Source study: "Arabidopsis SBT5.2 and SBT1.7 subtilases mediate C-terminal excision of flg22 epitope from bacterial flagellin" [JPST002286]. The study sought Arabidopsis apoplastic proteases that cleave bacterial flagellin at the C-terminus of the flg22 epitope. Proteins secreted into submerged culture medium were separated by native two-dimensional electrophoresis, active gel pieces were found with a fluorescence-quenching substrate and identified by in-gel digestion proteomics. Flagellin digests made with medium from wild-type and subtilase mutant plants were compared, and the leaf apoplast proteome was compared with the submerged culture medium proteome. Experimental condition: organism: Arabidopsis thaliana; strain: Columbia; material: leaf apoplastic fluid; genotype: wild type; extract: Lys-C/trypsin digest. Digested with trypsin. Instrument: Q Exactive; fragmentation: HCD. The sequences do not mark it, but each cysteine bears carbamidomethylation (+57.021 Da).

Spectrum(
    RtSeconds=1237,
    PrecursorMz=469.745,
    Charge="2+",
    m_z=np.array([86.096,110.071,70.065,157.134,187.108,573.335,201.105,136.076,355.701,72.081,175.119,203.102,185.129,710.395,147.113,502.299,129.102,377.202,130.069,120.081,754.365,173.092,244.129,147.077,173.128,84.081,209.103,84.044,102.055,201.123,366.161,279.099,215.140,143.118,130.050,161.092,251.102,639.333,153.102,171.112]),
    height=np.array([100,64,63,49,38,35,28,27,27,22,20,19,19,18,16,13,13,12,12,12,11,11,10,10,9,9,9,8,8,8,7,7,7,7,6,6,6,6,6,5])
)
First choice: ALDYVTEK
Est. probability: 95%
Runners-up: none close
Modifications: none | Molecular formula: C42H67N9O15 | Bond coverage: 4 of 7 | Observed mass: 937.475 Da | Residues the ladder does not order: A1-L2, Y4-V5, T6-E7
Annotation:
  147.113 y1
  377.202 y3
  639.333 y5
  754.365 y6
  185.129 b2
  129.102 y1-H2O
  157.134 a2
  72.081 imm(V)
  84.044 imm(E-H2O)
  84.081 imm(K-NH3)
  86.096 imm(L/I)
  102.055 imm(E)
  136.076 imm(Y)